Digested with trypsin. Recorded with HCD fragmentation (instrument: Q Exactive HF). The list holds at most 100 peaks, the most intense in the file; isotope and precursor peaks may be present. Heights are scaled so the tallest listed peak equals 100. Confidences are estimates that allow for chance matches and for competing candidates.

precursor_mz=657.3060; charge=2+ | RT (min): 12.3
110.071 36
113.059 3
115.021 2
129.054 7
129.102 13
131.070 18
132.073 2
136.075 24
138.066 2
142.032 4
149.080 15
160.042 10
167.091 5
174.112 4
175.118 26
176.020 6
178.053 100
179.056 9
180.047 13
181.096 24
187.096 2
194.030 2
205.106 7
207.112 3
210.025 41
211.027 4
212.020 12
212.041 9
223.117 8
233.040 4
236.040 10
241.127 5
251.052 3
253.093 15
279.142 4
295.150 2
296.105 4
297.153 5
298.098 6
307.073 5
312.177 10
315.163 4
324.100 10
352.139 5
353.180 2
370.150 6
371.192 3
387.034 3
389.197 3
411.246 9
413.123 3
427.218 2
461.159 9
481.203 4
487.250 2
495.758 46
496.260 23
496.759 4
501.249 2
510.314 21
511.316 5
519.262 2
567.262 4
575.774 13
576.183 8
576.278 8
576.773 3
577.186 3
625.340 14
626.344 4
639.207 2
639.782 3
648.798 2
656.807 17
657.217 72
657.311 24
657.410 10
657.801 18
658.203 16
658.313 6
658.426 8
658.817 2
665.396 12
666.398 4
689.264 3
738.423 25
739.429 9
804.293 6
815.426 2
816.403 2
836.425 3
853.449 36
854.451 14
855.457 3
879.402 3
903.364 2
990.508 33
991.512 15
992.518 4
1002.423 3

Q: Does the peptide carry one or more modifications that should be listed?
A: Affirmative: carbamidomethylation on C2.

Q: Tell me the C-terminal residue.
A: Arginine [R].

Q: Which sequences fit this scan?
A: YC(+57.02)HDLDVVHR
Confidence: 99%
Other possibilities: n/a

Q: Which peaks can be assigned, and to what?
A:
175.12,y1
312.18,y2
411.25,y3
510.31,y4
625.34,y5
738.42,y6
853.45,y7
990.51,y8
495.76,y8(2+)
575.77,y9(2+)
324.10,b2
461.16,b3
576.18,b4
689.26,b5
804.29,b6
903.36,b7
1002.42,b8
295.15,y2-NH3
836.43,y7-NH3
487.25,y8-NH3(2+)
567.26,y9-NH3(2+)
296.11,a2
253.09,int HD
298.10,int C(+57.02)H
413.12,int C(+57.02)HD
481.20,int HDLD
110.07,imm. H
136.08,imm. Y
496.26,y8(2+) 13C
496.76,y8(2+) 13C2
511.32,y4 13C
576.28,y9(2+) 13C
577.19,b4 13C
626.34,y5 13C
739.43,y6 13C
854.45,y7 13C
855.46,y7 13C2
991.51,y8 13C
992.52,y8 13C2

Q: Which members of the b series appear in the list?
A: b2, b3, b4, b5, b6, b7 and b8.

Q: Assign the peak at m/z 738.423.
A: m/z 738.423 = y6; the last 6 residues (LDVVHR), charge 1+.

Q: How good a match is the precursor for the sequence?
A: The deviation from the calculated m/z of 657.3064 is -0.6 ppm.